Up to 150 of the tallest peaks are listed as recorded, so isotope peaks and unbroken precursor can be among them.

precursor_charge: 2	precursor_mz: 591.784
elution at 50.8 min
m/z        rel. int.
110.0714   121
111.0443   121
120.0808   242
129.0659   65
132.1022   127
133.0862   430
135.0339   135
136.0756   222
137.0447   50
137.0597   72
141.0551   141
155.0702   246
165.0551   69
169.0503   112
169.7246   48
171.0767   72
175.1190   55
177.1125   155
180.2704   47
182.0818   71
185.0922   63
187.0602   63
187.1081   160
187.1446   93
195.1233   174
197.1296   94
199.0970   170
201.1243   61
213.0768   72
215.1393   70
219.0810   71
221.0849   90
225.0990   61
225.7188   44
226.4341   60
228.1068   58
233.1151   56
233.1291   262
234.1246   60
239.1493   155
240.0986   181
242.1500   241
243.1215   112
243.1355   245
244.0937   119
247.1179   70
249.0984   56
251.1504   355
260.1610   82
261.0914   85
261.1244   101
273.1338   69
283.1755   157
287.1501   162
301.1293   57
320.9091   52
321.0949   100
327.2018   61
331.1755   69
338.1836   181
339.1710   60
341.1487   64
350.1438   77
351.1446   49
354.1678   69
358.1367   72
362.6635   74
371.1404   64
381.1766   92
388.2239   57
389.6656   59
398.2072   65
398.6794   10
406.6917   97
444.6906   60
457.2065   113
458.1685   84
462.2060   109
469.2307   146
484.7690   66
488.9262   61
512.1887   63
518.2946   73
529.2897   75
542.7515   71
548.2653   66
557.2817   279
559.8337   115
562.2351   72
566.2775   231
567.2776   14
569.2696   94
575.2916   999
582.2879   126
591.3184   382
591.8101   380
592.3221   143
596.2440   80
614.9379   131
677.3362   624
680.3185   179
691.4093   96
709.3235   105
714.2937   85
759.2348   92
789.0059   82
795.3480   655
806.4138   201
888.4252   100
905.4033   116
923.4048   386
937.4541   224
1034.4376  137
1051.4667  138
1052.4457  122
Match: IHSPMNDQQI, 0.99
Modified residues: none; Molecular formula: C49H79N15O17S; Theoretical neutral mass: 1181.5499 Da; Matched intensity: 25%; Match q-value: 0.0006; Protein: Retroelement silencing factor 1 (RESF1, Q9HCM1); Location: 866-875; Protein's organism: Homo sapiens; Order taken from the database: I1-H2, P4-M5
Peak identities: immonium H at 110.0714 | y_1 at 132.1022 | y_2-H2O at 242.1500 | y_2-NH3 at 243.1355 | b_2 at 251.1504 | y_2 at 260.1610 | b_3 at 338.1836 | internal NDQ at 358.1367 | y_3 at 388.2239 | b_7-NH3++ at 389.6656 | internal PMND at 458.1685 | b_8++ at 462.2060 | b_5-H2O at 548.2653 | b_5 at 566.2775 | b_5 isotope at 567.2776 | b_6 at 680.3185 | internal PMNDQQ at 714.2937 | b_7 at 795.3480 | b_8-H2O at 905.4033 | b_8 at 923.4048 | b_9-NH3 at 1034.4376 | b_9 at 1051.4667 | y_9-NH3 at 1052.4457

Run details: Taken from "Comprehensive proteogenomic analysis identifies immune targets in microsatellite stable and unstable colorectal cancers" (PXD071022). Species of origin: Homo sapiens. Sample details: material: primary tumor tissue (colon); clinical group: colorectal adenocarcinoma; extract: HLA class I peptides (W6/32 immunoprecipitation). Digestion: none; peptides measured without protease treatment. The mass spectrometer was Orbitrap Ascend.